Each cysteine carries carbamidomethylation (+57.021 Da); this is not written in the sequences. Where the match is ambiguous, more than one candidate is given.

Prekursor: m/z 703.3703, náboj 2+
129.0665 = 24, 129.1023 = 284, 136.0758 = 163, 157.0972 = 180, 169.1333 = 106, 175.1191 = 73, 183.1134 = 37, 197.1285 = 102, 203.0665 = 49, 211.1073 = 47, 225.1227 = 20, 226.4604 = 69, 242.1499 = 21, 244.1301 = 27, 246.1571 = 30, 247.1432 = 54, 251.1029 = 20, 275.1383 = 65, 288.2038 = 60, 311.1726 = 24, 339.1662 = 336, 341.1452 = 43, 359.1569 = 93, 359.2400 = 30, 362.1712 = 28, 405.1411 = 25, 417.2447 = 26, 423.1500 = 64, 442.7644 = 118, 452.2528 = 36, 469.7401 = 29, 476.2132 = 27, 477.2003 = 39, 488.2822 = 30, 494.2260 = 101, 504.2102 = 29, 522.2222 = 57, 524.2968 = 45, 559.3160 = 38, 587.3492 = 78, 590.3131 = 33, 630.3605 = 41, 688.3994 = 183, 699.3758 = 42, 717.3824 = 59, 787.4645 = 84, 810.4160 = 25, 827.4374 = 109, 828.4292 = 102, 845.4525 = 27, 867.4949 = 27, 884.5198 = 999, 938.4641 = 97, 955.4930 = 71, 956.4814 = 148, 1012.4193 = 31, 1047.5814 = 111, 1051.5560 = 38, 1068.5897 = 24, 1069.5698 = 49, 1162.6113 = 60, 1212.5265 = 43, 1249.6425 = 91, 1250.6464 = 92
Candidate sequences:
1. GVSDYPVTGLELR - 0.99
Calculated monoisotopic mass: 1404.7249 Da
Mass error: +0.8 ppm
Intensity explained: 62%
Cleavages seen: 10 of 12
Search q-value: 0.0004
Measured neutral mass: 1404.726 Da
Peaks accounted for:
a2 129.1023
imm Y 136.0758
b2 157.0972
int. PV-CO 169.1333
y1 175.1191
int. PV 197.1285
int. SD 203.0665
b3 244.1301
y2 288.2038
b4-H2O 341.1452
b4 359.1569
y3 417.2447
y8++ 442.7644
a5 494.2260
b5-H2O 504.2102
b5 522.2222
y9++ 524.2968
y5 587.3492
y6 688.3994
y7 787.4645
y8-NH3 867.4949
y8 884.5198
y9 1047.5814
y10 1162.6113
y11 1249.6425
y11 M+1 1250.6464

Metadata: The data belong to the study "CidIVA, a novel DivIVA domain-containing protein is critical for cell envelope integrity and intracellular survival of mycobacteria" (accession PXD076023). Sample details: organism: Mycobacterium smegmatis; material: cell lysate immunoprecipitate; treatment: anti-FLAG pull-down; time: 12 h growth. Proteins were subjected to digestion with trypsin. MS2 spectra: HCD, acquired on orbitrap.